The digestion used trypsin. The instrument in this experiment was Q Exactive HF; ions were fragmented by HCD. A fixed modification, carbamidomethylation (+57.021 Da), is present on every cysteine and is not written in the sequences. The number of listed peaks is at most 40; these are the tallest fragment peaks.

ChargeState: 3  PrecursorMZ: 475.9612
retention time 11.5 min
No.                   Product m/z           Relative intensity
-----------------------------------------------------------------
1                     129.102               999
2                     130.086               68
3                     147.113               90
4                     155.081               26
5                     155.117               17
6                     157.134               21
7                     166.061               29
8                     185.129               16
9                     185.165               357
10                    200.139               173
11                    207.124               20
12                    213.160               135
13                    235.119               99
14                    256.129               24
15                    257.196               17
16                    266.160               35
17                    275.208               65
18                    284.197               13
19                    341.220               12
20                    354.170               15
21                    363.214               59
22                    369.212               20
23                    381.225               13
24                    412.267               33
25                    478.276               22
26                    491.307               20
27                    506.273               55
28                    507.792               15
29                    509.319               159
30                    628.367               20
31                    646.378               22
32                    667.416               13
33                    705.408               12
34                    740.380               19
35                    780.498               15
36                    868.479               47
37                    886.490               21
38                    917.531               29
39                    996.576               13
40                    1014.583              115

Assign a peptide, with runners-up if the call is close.
VLAKPGTIHPHKK - 0.99

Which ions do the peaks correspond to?
129.102  y1-18
130.086  y1-17
147.113  y1
185.165  a2
213.160  b2
256.129  internal-PGT
257.196  y2-18
275.208  y2
284.197  b3
363.214  internal-PHK
369.212  internal-PGTI
412.267  y3
491.307  y4-18
506.273  internal-PGTIH
507.792  y9^2
509.319  y4
646.378  y5
667.416  b7
780.498  b8
917.531  y8
996.576  y9-18
1014.583  y9

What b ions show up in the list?
b2, b3, b7 and b8.

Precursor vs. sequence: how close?
Theory gives m/z 475.9611; the error is then +0.1 ppm.

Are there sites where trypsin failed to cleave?
1: after K12.